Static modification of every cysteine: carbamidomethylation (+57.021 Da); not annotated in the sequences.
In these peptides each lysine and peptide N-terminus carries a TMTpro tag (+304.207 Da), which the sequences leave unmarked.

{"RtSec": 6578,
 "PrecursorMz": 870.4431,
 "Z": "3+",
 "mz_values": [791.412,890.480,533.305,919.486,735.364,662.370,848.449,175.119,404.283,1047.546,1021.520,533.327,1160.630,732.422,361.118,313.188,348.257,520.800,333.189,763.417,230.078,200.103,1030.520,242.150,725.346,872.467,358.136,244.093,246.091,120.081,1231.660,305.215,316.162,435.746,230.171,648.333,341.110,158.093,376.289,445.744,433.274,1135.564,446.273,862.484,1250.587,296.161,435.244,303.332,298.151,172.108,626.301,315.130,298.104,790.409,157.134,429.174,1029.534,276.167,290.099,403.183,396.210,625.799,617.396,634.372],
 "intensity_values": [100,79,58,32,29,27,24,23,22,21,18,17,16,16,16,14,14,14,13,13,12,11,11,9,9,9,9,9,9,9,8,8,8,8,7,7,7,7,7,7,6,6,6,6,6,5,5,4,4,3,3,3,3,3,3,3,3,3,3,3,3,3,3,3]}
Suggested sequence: VEEEVMNDQALQALSDSLGTR
Certainty: high
Modifications: only the fixed ones; Theoretical neutral mass: 2608.2975 Da; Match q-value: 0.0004; Source protein: Calpastatin (Cast, P27321); Location: 318-338; Stretches of unproven order: none
Marked peaks: y1-NH3 = 158.09, int QA-CO = 172.11, y1 = 175.12, int QA = 200.10, int ND = 230.08, int LQ = 242.15, int DQ = 244.09, int MN = 246.09, y2 = 276.17, int SDS = 290.10, cleaved tag = 305.22, int QAL = 313.19, int DQA = 315.13, y3-NH3 = 316.16, y3 = 333.19, int NDQ = 358.14, int MND = 361.12, a1 = 376.29, int LSDS = 403.18, b1 = 404.28, int NDQA = 429.17, y4 = 446.27, y5 = 533.31, b2 = 533.33, a3 = 634.37, y6 = 648.33, b3 = 662.37, y7 = 735.36, a4 = 763.42, b4 = 791.41, y8 = 848.45, a5 = 862.48, b5-H2O = 872.47, b5 = 890.48, y9 = 919.49, b6 = 1021.52, y10-H2O = 1029.53, y10-NH3 = 1030.52, y10 = 1047.55, b7 = 1135.56, y11 = 1160.63, y12 = 1231.66, b8 = 1250.59

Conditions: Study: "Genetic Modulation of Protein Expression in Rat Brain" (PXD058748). Source species: Rattus norvegicus. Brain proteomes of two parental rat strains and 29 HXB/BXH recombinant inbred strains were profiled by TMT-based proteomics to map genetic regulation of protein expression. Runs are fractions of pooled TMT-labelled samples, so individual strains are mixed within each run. Experimental condition: material: whole brain. The digestion used trypsin. Recorded with HCD fragmentation (instrument: Orbitrap Fusion).